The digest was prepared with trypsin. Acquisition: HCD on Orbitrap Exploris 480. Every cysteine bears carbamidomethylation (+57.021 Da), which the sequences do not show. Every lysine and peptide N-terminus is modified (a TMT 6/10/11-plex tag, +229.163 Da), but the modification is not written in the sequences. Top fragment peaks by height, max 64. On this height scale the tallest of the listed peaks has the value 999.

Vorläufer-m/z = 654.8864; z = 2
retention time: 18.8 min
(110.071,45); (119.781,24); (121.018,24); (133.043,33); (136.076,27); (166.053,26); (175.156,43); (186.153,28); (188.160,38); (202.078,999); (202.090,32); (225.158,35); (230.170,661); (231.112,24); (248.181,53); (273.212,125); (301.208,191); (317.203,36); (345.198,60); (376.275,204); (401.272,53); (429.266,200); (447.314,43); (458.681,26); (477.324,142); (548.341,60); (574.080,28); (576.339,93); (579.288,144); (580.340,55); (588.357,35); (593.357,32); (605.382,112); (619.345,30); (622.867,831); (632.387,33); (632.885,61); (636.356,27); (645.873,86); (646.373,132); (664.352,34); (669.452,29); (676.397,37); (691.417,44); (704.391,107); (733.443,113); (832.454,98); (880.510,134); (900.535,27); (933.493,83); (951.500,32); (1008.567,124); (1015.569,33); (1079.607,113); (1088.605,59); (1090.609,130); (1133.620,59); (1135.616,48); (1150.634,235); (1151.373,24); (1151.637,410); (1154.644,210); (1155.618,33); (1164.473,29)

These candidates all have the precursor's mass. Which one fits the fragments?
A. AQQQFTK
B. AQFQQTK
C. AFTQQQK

The answer is B. Matching b and y ions: 8 for A, 12 for B and 5 for C.

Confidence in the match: high, 99%
Annotation:
y1	376.275
y2	477.324
y3	605.382
y4	733.443
y5	880.510
y6	1008.567
b1	301.208
b2	429.266
b3	576.339
b4	704.391
b5	832.454
b6	933.493
y3-17	588.357
a1	273.212
a2	401.272
a3	548.341
a4	676.397
p-17(2+)	646.373
tag ion	230.170